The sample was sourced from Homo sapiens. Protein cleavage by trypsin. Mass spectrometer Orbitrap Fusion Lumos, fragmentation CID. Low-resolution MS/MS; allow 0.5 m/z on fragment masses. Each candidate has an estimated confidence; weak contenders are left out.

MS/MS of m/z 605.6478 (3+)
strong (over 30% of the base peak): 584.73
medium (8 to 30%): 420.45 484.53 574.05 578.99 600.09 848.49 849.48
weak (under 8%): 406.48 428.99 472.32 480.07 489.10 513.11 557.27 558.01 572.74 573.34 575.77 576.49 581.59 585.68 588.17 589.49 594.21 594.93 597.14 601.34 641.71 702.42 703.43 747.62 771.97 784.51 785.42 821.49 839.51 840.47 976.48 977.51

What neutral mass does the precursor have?
The value is 1813.922 Da, the product of (m/z − 1.00728) and 3.

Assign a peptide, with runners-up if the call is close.
[TMT6plex]-EIETHQGQEM[Oxidation]LVR
Posterior probability: 0.99

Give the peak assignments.
848.49 (y(7)), 976.48 (y(8)), 557.27 (y(9)^2), 472.32 (b(2)), 702.42 (b(4)), 839.51 (b(5)), 420.45 (b(5)^2), 484.53 (b(6)^2), 573.34 (a(3)), 600.09 (prec-18^3), 703.43 (b(4) iso1)

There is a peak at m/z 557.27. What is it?
The ion at m/z 557.27 is y(9)^2, corresponding to the last 9 residues (HQGQEMLVR), charge 2+.

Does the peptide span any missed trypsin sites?
The peptide contains none.

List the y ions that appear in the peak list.
y7, y8 and y9.